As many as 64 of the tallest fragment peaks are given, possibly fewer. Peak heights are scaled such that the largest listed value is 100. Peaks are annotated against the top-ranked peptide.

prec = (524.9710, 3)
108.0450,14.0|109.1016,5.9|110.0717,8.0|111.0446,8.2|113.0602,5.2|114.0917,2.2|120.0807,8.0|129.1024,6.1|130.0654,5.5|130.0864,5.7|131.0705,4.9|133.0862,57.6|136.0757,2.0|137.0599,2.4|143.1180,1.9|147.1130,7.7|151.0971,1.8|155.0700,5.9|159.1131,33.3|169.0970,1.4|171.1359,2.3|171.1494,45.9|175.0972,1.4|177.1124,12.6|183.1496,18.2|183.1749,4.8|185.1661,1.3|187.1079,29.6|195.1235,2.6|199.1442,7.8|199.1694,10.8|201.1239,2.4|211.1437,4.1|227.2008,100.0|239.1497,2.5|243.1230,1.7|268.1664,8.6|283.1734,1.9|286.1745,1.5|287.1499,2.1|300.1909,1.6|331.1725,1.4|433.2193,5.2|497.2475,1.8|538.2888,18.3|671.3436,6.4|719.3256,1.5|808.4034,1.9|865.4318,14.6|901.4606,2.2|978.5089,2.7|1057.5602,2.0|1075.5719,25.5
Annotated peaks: 147.1130 = y1 +K; 671.3436 = y5; 808.4034 = y6 +H; 865.4318 = y7 +G; 433.2193 = y7^2+; 978.5089 = y8 +I; 1075.5719 = y9 +P; 538.2888 = y9^2+; 199.1442 = b2 +VV; 286.1745 = b3 +S; 129.1024 = y1-H2O; 130.0864 = y1-NH3; 1057.5602 = y9-H2O; 268.1664 = b3-H2O; 171.1494 = a2; 300.1909 = internal SVL; 110.0717 = imm. H
Best candidate: VVSVLPIGHQD[-18.0106]WLK (0.85) or another sequence or form (0.15)
Mods: dehydration on D11
Chemical formula: C75H117N19O18
Calculated monoisotopic mass: 1571.8824 Da
Mass error: +5.6 ppm
Intensity explained: 32%
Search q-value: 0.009

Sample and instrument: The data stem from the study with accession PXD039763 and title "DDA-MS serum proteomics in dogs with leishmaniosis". The sample analysed here came from Canis lupus familiaris. Recorded for this sample: material: serum; extract: SCX elution 100 mM NH4HCO3. The digesting enzyme was trypsin. The peptides were measured on Q Exactive.